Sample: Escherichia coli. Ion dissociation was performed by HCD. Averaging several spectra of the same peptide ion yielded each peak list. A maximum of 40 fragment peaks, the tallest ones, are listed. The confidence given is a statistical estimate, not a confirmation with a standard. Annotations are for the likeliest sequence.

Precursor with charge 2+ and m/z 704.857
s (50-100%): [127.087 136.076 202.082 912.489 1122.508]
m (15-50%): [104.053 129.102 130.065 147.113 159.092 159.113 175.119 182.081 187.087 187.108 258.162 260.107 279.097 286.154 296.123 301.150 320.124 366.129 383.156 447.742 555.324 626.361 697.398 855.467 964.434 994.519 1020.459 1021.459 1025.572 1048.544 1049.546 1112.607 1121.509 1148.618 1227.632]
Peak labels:
136.08 → imm Y
182.08 → y1
279.10 → y2-18
301.15 → int AAGT
366.13 → y3-18
447.74 → b11-18(2+)
555.32 → b6
626.36 → b7
697.40 → b8
855.47 → b10
912.49 → b11
1025.57 → b12
1112.61 → b13
1227.63 → b14
Hits:
* KGGVNVAAGTGISN(+0.98)Y (very high)
Cleavages seen: 8 of 14
From protein: Pyruvate dehydrogenase E1 component (aceE, P0AFG8)
Residues: 46-60
Order not fixed by the main ion series: K1-V6, G9-T10